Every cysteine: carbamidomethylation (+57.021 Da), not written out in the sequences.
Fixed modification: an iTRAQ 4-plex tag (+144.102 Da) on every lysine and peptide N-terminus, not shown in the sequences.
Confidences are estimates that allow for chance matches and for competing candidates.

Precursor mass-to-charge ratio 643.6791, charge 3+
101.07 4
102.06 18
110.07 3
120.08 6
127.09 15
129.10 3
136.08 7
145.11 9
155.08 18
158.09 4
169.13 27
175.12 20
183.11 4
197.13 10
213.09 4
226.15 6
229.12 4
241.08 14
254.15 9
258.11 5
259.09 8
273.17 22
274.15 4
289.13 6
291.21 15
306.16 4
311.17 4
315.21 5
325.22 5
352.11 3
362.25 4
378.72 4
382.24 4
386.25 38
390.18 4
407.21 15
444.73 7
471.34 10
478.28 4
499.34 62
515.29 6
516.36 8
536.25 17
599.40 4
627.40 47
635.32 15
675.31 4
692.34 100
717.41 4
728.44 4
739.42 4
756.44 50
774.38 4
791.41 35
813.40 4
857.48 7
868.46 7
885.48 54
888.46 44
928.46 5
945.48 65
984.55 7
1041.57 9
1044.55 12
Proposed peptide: QLLQEEVGPVGVETMR - confident, 99%
Mods: only the fixed ones
Formula: C80[13C]3H141N22[15N]O27S
Theoretical neutral mass: 1928.0159 Da
Mass error: -0.2 ppm
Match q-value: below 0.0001
Source protein: Probable D-lactate dehydrogenase, mitochondrial (Ldhd, Q7TNG8)
Location: 451-466
Neutral mass: 1928.015 Da
Order not fixed by the main ion series: none
Marked peaks: 101.07 -> Imm-Q | 102.06 -> Imm-E | 127.09 -> internal GP-28 | 145.11 -> intact tag | 155.08 -> internal GP | 158.09 -> y1-17 | 169.13 -> internal PV-28 | 175.12 -> y1 | 197.13 -> internal PV | 229.12 -> internal EV | 241.08 -> internal EE-18 | 254.15 -> internal VGP | 258.11 -> internal QE | 259.09 -> internal EE | 273.17 -> b1 | 289.13 -> y2-17 | 306.16 -> y2 | 311.17 -> internal GPVG | 386.25 -> b2 | 390.18 -> y3-17 | 407.21 -> y3 | 444.73 -> y8^2 | 471.34 -> a3 | 499.34 -> b3 | 536.25 -> y4 | 599.40 -> a4 | 627.40 -> b4 | 635.32 -> y5 | 675.31 -> y6-17 | 692.34 -> y6 | 728.44 -> a5 | 739.42 -> b5-17 | 756.44 -> b5 | 774.38 -> y7-17 | 791.41 -> y7 | 857.48 -> a6 | 868.46 -> b6-17 | 885.48 -> b6 | 888.46 -> y8 | 928.46 -> y9-17 | 945.48 -> y9 | 984.55 -> b7 | 1041.57 -> b8 | 1044.55 -> y10

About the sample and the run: The specimen is from Mus musculus. Protease: trypsin. Analysis was carried out on Q Exactive.